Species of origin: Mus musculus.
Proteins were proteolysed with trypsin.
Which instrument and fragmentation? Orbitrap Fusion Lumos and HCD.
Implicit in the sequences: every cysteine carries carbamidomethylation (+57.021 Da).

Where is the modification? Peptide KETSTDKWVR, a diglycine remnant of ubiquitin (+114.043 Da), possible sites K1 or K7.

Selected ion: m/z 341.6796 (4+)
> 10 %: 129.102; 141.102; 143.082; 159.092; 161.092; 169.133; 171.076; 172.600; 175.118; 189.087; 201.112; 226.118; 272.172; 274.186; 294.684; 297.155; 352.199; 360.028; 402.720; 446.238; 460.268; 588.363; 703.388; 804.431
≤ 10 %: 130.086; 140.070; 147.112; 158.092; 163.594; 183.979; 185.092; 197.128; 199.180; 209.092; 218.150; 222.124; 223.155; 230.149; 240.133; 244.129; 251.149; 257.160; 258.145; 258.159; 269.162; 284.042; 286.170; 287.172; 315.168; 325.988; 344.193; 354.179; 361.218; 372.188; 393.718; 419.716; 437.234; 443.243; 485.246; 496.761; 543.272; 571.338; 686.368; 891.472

The fragment evidence, y7 2+ at 446.238, y4 at 588.363 and y5 at 703.388, agrees with K1 but not with K7. Result: site K1, K(+114.04)ETSTDKWVR.

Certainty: 99%
Peaks accounted for: 175.118 y1 | 274.186 y2 | 460.268 y3 | 588.363 y4 | 294.684 y4 2+ | 703.388 y5 | 352.199 y5 2+ | 804.431 y6 | 402.720 y6 2+ | 891.472 y7 | 446.238 y7 2+ | 496.761 y8 2+ | 372.188 b2 | 158.092 y1-NH3 | 257.160 y2-NH3 | 443.243 y3-NH3 | 222.124 y3-NH3 2+ | 571.338 y4-NH3 | 286.170 y4-NH3 2+ | 686.368 y5-NH3 | 393.718 y6-H2O 2+ | 437.234 y7-H2O 2+ | 354.179 b2-H2O | 344.193 a2 | 161.092 int TS-CO | 171.076 int TS-H2O | 189.087 int TS | 244.129 int DK | 159.092 W immonium